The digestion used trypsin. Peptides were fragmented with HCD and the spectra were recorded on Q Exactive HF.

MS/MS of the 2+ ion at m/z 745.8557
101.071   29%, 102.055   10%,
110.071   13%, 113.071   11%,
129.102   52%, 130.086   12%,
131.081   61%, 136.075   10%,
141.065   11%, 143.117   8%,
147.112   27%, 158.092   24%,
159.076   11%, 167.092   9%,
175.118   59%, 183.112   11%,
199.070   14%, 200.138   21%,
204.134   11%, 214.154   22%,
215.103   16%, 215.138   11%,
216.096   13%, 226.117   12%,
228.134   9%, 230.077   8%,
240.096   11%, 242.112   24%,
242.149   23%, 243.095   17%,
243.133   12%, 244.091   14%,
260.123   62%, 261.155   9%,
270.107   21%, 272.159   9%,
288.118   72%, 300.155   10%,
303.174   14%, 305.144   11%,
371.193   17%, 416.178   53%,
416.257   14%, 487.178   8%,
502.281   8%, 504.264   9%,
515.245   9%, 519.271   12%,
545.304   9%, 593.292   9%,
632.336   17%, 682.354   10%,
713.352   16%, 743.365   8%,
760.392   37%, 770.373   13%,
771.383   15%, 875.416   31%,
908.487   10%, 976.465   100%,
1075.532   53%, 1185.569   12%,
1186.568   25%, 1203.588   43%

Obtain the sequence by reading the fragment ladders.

At charge 2+, a precursor m/z of 745.8557 gives a neutral mass of 1489.697 Da.

y ladder as read from the C-terminus, with water plus a proton (19.018) as the base:
y1 175.118: +156.100 = R
y2 303.174: +128.056 = Q
y3 416.257: +113.083 = L/I
y4 545.304: +129.047 = E
y5 632.336: +87.032 = S
y6 760.392: +128.056 = Q
y7 875.416: +115.024 = D
y8 976.465: +101.049 = T
y9 1075.532: +99.067 = V
y10 1203.588: +128.056 = Q
From the last y ion to the intact peptide (MH+): 287.12 = a gap that could be T + W

From a start of one proton (1.007), the b ions read from the N-terminal end:
b1 159.076: +158.069 = T with the terminal +57.02
b2 288.118: +129.042 = E
b3 416.178: +128.060 = Q
b4 515.245: +99.067 = V

Sequence matched: (cam)-TEQVTDQSEIQR (theoretical mass 1489.701 Da). The mass differences alone cannot distinguish L from I.

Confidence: fairly high
Peak annotations: {"y1": 175.118, "y2": 303.174, "y3": 416.257, "y4": 545.304, "y5": 632.336, "y6": 760.392, "y7": 875.416, "y8": 976.465, "y9": 1075.532, "y10": 1203.588, "b1": 159.076, "b2": 288.118, "b3": 416.178, "b4": 515.245, "y1-17": 158.092, "y6-17": 743.365, "y10-18": 1185.569, "y10-17": 1186.568, "y10-18^2": 593.292, "b2-18": 270.107, "a1": 131.081, "a2": 260.123, "QV-28 internal": 200.138, "IQ-28 internal": 214.154, "EI-28 internal": 215.138, "QS internal": 216.096, "QV internal": 228.134, "IQ internal": 242.149, "EI internal": 243.133, "DQ internal": 244.091, "EIQ internal": 371.193, "immonium Q": 101.071, "immonium E": 102.055}